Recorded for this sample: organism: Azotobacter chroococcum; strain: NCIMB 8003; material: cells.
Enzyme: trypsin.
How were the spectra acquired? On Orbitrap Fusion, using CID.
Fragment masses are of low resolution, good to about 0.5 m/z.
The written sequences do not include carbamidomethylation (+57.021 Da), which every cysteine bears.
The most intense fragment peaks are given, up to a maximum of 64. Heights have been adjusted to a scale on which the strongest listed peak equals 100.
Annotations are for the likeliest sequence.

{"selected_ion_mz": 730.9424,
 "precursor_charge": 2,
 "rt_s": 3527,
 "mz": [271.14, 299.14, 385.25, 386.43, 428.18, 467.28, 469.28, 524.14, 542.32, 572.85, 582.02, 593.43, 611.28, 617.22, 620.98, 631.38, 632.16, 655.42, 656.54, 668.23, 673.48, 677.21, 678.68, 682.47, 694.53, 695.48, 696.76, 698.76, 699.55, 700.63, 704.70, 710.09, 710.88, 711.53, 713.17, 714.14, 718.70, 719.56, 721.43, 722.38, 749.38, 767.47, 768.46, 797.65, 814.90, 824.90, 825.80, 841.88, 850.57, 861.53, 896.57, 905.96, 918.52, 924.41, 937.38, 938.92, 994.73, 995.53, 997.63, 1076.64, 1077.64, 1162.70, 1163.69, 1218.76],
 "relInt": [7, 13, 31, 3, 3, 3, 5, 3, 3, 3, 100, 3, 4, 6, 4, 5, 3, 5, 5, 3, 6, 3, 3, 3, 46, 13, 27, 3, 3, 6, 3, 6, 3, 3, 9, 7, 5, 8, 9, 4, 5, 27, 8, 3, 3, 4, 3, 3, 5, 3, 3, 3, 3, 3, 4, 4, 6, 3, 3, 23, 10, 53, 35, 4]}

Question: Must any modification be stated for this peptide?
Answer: No modifications to list.

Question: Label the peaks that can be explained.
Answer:
582.02  y12++
1162.70  y12+
694.53  y6+
1163.69  y12+ isotope
385.25  y3+
767.47  b10+
1076.64  b13+
695.48  y6+ isotope
299.14  b4+
1077.64  b13+ isotope
721.43  precursor-H2O++
768.46  b10+ isotope
994.73  y10+
850.57  y8+
631.38  y13++
469.28  y9++
749.38  b10-H2O+
611.28  b8+
386.43  y3+ isotope

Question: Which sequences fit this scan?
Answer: GAAVPAGSGVPLVPIR
Match confidence: very high

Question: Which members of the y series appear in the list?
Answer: y3, y6, y8, y9, y10, y12 and y13.